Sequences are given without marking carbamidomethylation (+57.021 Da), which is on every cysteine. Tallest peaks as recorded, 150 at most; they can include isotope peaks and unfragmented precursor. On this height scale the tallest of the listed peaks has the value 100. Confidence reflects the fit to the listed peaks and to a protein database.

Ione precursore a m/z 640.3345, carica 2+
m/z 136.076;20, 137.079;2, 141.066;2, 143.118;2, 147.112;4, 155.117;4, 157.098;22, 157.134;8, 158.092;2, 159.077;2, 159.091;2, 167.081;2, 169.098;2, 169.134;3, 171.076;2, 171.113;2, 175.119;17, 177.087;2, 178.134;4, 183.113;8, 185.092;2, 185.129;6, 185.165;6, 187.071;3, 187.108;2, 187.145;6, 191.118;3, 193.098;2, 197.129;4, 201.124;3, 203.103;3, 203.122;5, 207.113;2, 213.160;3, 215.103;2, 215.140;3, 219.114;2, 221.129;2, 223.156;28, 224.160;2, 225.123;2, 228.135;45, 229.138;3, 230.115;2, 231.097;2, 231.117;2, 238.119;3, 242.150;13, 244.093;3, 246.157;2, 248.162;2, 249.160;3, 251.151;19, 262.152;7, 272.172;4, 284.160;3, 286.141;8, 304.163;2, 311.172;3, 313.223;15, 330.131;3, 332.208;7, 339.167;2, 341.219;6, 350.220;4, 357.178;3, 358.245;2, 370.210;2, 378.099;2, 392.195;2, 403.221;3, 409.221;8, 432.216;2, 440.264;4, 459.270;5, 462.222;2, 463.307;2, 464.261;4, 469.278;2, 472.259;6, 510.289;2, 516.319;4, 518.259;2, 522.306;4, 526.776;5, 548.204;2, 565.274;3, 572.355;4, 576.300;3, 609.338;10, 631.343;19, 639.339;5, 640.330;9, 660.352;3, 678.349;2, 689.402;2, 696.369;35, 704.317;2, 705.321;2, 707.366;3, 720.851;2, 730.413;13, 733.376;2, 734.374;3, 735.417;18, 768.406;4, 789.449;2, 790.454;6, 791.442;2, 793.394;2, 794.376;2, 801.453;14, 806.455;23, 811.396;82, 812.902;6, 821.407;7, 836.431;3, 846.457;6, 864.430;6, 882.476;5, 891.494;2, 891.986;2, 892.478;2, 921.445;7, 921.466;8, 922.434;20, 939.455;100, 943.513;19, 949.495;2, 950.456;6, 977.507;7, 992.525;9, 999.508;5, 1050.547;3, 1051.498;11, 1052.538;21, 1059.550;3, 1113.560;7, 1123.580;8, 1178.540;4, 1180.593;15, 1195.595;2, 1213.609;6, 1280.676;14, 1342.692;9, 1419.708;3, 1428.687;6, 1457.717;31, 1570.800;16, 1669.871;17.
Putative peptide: VGALQDSSLFSR
Confidence: 0.99
Molecular formula: C55H90N16O19
Calculated monoisotopic mass: 1278.6568 Da
Error: -1.8 ppm
Bonds covered: 11 of 11
Residues whose order the peaks leave open: none
Ions assigned: b2 (157.10); AL-CO internal (157.13); y1-NH3 (158.09); y1 (175.12); SL-H2O internal (183.11); AL internal (185.13); SL internal (201.12); b3 (228.14); b3 M+1 (229.14); LQ internal (242.15); QD internal (244.09); y2 (262.15); a4 (313.22); b4 (341.22); LQD internal (357.18); GALQ internal (370.21); y3-NH3 (392.20); y3 (409.22); b5 (469.28); y9-NH3++ (518.26); y4 (522.31); y9++ (526.78); y5 (609.34); y6 (696.37); y7-NH3 (794.38); y7 (811.40); y8-H2O (921.45); y8-NH3 (922.43); y8 (939.46); y9 (1052.54); y10 (1123.58); y11 (1180.59)

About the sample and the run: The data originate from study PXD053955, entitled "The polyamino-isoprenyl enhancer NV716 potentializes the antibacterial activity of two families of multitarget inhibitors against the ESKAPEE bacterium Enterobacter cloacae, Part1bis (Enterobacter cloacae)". Source species: Enterobacter cloacae. Sample conditions: strain: ATCC 23355; material: cell lysate; extract: streptavidin enrichment of click-labelled proteins. Proteins were digested with trypsin. MS/MS acquired on Q Exactive Plus. Note that fragments of known charge are reported as if singly charged.